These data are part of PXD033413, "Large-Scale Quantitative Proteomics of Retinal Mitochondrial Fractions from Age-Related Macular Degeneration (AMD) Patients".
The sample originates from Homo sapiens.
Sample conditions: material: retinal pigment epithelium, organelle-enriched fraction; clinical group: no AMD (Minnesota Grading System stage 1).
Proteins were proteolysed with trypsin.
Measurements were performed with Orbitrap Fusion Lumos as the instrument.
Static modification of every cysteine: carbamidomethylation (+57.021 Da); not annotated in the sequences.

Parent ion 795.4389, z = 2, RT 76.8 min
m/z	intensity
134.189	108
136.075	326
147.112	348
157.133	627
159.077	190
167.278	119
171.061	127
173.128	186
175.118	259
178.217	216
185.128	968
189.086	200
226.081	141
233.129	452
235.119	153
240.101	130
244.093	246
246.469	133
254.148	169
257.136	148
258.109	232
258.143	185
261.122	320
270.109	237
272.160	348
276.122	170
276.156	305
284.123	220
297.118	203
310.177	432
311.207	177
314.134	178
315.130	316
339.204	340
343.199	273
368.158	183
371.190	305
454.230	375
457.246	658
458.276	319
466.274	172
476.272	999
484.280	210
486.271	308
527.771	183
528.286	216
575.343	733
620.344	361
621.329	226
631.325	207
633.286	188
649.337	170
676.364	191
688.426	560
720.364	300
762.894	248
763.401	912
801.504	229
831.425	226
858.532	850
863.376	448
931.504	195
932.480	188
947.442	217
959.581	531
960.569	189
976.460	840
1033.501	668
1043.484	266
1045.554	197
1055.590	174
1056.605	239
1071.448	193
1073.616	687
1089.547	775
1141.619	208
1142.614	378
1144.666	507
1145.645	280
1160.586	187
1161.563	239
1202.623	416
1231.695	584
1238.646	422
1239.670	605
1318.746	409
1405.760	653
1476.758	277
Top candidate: IASSSANTGLIVSLEK - secure
Modifications: none
Chemical formula: C68H120N18O25
Calculated monoisotopic mass: 1588.8672 Da
Precursor error: -2.5 ppm
Bonds covered: 13 of 15
Species: Homo sapiens
Measured neutral mass: 1588.863 Da
Termini: one end was not made by the enzyme
Stretches of unproven order: I1-A2, S13-L14
Peaks accounted for: y1 147.112, a2 157.133, b2 185.128, b3-H2O 254.148, y2-H2O 258.143, b3 272.160, y2 276.156, y4 476.272, y5 575.343, y6 688.426, y7 801.504, y8 858.532, y9 959.581, y10-NH3 1056.605, y10 1073.616, y11 1144.666, y12 1231.695, y13 1318.746, y14 1405.760